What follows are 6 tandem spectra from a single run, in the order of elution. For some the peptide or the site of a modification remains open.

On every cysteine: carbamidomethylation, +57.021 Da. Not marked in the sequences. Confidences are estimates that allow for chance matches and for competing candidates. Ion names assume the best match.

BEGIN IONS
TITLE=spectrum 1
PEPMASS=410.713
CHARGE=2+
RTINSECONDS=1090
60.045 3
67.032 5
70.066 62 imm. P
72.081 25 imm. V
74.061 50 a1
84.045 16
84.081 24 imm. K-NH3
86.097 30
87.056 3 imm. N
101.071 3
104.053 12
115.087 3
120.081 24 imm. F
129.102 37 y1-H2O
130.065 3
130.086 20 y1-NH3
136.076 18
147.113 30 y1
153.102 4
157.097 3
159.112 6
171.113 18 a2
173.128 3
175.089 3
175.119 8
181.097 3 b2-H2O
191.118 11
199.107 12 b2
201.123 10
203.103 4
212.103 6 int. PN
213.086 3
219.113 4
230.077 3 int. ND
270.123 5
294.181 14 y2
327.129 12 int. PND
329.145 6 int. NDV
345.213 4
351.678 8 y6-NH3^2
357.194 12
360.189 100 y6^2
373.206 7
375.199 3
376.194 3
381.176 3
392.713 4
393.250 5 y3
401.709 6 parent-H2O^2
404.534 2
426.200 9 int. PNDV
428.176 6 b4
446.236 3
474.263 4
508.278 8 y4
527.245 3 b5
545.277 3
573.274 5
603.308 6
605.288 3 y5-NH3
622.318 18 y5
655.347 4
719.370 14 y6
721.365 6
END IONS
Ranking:
- TPNDVFK [99%]
Chemical formula: C37H57N9O12 | Intensity explained: 70% | Protein's organism: Nezara viridula | Measured neutral mass: 819.411 Da | Residues the ladder does not order: none

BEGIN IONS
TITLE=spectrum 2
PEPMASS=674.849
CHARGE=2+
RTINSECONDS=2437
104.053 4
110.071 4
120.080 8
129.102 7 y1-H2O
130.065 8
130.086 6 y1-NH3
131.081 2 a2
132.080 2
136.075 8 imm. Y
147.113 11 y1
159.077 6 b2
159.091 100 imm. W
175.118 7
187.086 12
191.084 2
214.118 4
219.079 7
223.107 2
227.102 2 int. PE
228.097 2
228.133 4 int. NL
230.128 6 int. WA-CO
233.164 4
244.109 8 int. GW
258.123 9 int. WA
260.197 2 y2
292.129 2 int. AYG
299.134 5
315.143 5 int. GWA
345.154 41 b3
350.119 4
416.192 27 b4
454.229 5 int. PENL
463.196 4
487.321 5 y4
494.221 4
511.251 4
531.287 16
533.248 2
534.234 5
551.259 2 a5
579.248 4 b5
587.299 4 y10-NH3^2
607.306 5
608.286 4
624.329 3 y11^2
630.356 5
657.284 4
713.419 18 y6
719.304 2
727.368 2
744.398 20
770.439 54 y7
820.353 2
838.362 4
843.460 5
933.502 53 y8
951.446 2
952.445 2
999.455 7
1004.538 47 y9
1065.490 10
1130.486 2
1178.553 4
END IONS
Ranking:
- TGWAYGPENLIK [99%]
Chemical formula: C63H93N15O18 | Intensity explained: 70% | Protein's organism: Nezara viridula | Measured neutral mass: 1347.683 Da | Residues the ladder does not order: P7-E8, N9-L10
Probably co-isolated: ENNHLETLNLVNVGLADR, 3+, precursor 674.35. Ions: y1 175.118, y5 531.287, y6 630.356, y7 744.398, b7 838.362, b8 951.446, b9 1065.490

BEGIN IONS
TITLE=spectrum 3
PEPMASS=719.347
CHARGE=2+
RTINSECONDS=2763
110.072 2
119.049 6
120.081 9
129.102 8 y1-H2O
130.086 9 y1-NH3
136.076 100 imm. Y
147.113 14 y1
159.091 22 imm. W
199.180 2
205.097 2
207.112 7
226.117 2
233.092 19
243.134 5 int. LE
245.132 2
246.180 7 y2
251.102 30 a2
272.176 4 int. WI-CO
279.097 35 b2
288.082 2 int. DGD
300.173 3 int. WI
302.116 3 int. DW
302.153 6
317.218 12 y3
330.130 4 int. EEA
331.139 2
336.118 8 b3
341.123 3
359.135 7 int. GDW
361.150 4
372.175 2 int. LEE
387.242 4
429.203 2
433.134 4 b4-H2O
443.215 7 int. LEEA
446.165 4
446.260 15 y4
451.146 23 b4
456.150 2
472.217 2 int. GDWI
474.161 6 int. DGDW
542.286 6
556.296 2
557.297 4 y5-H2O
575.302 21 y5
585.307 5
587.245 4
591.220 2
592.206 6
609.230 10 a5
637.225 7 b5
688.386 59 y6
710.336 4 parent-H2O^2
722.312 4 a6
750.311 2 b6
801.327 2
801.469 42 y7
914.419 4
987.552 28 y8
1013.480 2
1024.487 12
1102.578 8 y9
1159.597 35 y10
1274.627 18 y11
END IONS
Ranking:
- YDGDWILEEAVK [99%]
Chemical formula: C66H96N14O22 | Intensity explained: 83% | Protein's organism: Nezara viridula | Measured neutral mass: 1436.679 Da | Residues the ladder does not order: none

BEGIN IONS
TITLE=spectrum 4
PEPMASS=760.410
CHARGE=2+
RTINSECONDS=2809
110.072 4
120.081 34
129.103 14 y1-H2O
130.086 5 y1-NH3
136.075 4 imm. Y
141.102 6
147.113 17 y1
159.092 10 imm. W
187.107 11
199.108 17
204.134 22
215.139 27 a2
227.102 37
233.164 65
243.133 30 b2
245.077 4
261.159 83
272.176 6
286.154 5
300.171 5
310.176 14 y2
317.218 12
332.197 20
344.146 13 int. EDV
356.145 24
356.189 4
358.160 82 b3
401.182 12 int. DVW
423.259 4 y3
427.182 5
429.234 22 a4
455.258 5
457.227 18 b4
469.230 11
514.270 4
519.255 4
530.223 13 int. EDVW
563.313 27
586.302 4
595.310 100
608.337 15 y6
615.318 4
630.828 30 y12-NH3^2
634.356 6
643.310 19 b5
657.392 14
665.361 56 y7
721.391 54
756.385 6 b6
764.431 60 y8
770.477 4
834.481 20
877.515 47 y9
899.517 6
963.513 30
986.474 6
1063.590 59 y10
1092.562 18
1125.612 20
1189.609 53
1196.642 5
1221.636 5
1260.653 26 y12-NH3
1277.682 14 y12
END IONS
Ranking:
- IEDVWIVGGGALYK [99%]
Chemical formula: C72H110N16O20 | Intensity explained: 45% | Protein's organism: Nezara viridula | Measured neutral mass: 1518.805 Da | Residues the ladder does not order: I1-E2, G9-A11
Probably co-isolated: LFAPEEISAM(+15.99)VLGK, 2+, precursor 760.90. Ions: y2 204.134, b2 261.159, y3 317.218, b3 332.197, y6 634.356, y7 721.391, y9 963.513, y10 1092.562, y11 1189.609

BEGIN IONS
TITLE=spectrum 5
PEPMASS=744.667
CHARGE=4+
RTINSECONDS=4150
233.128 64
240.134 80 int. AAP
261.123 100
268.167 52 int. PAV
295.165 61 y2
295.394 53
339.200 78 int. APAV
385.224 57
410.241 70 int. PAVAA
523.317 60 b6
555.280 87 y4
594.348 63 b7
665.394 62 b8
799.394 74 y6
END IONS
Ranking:
- LAAPAVAAPVPAAFAAPAVAPALPAPFPYYI [60%]
Measured neutral mass: 2974.639 Da

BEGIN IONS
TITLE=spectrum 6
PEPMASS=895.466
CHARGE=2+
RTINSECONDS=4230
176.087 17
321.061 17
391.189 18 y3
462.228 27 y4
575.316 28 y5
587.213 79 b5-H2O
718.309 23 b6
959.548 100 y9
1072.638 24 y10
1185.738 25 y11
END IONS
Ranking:
- (+42.01)-MNTSELLSALIIASER [90%]
Chemical formula: C76H132N20O27S | Intensity explained: 91% | Protein's organism: Nezara viridula | Measured neutral mass: 1788.917 Da | Residues the ladder does not order: M1-E5, S8-I11, S14-R16

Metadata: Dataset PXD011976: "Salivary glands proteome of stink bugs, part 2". organism=Nezara viridula. Experimental condition: material: salivary glands; sex and stage: mature female; extract: soluble protein extract, trypsin digest. Proteins were digested with trypsin. For these measurements the instrument was Q Exactive Plus.